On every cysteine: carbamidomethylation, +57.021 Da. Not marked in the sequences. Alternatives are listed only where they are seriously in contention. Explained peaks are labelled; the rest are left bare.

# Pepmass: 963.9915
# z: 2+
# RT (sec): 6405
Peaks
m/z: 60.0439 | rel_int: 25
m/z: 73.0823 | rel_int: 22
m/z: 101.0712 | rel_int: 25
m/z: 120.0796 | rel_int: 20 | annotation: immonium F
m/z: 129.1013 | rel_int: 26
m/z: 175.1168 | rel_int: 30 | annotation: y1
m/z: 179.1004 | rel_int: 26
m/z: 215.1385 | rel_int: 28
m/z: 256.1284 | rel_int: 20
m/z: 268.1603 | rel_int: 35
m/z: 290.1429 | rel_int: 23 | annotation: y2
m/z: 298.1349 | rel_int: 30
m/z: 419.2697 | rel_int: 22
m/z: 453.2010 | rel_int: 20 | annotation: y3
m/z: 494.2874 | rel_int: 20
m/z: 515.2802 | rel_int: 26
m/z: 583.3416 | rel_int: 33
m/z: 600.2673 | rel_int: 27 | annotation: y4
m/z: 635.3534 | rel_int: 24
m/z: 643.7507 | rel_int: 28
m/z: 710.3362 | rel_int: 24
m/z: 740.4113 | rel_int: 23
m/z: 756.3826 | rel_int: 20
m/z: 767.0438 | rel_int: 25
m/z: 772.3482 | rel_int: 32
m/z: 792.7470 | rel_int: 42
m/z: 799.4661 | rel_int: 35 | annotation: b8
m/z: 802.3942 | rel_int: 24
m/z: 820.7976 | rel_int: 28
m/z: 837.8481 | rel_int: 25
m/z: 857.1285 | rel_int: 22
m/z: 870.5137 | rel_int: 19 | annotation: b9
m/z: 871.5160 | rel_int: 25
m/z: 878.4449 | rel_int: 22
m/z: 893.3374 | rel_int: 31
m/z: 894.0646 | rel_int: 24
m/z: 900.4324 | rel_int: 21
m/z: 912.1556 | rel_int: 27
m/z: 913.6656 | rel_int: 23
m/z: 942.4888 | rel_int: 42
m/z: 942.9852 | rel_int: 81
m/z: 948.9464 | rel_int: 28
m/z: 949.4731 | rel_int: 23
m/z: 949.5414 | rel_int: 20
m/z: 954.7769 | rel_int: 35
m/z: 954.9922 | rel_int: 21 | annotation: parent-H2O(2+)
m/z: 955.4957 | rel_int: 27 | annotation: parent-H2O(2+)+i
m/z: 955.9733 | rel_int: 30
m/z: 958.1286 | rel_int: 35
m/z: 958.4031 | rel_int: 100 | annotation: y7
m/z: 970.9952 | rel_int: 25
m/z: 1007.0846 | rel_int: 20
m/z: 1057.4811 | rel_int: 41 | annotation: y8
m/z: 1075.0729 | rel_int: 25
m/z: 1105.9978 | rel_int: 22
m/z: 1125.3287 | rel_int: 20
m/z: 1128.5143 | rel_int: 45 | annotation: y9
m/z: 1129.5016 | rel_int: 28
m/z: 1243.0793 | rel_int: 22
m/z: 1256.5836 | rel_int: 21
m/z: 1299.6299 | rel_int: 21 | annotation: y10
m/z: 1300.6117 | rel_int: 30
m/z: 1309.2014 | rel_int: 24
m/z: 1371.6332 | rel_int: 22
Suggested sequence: LGATTIAK(+43.01)AVGDWFYDR, 0.85 or something unlisted, 0.15
Mods: carbamylation on K8
Elemental formula: C88H131N23O26
Monoisotopic mass: 1925.9636 Da
Matched intensity: 24%
Bond coverage: 8 of 16
Protein match: Pectin acetylesterase (L484_021346, W9SIN9)
Residues: 342-358
Neutral mass: 1925.968 Da
Order taken from the database: L1-A7, G11-W13

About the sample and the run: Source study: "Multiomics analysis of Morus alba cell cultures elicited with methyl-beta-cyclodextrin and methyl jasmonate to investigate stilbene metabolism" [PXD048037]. Biological source: Morus alba. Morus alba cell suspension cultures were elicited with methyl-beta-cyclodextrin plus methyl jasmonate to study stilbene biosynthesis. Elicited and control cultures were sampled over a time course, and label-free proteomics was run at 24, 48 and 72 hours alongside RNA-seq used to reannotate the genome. Sample details: material: suspension culture cells; extract: total protein, phenol extraction, tryptic digest. Peptides were produced with trypsin as the protease. Spectra were acquired by CID fragmentation; the instrument was 6550 iFunnel Q-TOF LC/MS.